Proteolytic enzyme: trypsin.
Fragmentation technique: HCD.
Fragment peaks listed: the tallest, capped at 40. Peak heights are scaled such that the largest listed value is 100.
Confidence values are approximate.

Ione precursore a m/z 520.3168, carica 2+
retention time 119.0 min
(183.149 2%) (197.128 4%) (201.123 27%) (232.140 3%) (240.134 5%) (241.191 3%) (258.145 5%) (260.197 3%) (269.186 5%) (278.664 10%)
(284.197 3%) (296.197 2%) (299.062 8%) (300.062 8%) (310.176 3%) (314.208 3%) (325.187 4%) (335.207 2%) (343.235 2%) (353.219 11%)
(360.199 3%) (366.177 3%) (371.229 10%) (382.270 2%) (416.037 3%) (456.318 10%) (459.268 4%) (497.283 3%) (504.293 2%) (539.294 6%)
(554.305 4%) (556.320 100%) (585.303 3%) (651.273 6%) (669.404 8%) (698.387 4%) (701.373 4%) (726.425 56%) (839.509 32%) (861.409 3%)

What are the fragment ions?
197.128 -> int(PV); 201.123 -> b2; 232.140 -> y2; 278.664 -> y5^2+; 284.197 -> int(LLG); 296.197 -> b3-H2O; 314.208 -> b3; 325.187 -> int(PVQ); 335.207 -> y6^2+; 343.235 -> a4; 353.219 -> b4-H2O; 360.199 -> y3; 371.229 -> b4; 459.268 -> y4; 539.294 -> y5-NH3; 556.320 -> y5; 669.404 -> y6; 726.425 -> y7; 839.509 -> y8

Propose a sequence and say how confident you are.
SLLGLPVQGR (near certain)

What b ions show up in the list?
b2, b3 and b4.